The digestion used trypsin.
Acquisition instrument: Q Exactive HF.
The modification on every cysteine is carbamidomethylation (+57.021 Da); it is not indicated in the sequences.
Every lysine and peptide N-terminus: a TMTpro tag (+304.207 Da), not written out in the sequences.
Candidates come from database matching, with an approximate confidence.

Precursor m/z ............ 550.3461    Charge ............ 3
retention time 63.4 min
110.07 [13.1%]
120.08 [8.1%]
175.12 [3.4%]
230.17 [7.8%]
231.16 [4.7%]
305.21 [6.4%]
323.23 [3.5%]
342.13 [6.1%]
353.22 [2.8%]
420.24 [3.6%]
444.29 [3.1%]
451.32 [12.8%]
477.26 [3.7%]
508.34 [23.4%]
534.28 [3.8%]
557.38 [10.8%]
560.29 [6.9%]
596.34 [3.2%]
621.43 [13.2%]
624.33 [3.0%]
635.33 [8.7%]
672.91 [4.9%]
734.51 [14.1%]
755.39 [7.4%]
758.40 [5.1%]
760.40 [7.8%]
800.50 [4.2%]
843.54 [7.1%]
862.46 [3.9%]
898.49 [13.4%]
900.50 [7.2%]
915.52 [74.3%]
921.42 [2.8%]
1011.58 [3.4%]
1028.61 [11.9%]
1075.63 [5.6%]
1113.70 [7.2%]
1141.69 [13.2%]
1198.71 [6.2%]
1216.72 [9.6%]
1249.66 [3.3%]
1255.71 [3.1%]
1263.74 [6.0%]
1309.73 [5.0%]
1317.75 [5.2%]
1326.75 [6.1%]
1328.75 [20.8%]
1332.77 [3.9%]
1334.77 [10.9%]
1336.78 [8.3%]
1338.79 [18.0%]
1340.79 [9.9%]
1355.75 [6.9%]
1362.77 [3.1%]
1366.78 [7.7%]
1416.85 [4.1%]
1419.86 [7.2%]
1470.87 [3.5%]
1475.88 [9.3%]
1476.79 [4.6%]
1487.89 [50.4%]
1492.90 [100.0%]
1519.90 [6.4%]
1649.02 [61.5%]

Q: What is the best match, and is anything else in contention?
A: RIPEDILGK
Est. probability: 99%
Close rivals: none in contention

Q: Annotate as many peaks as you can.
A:
y1 +K: 451.32
y2 +G: 508.34
y3 +L: 621.43
y4 +I: 734.51
y7 +PED: 1075.63
b1^2+ +R: 231.16
b4 +IPE: 800.50
b5 +D: 915.52
b6 +I: 1028.61
b7 +L: 1141.69
b8 +G: 1198.71
b2-17: 557.38
b5-17: 898.49
b6-17: 1011.58
a7: 1113.70
prec: 1649.02
internal-PED: 342.13
cleaved tag: 305.21

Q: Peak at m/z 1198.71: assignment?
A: The identity of the m/z 1198.71 peak is b8: the first 8 residues (RIPEDILG), charge 1+.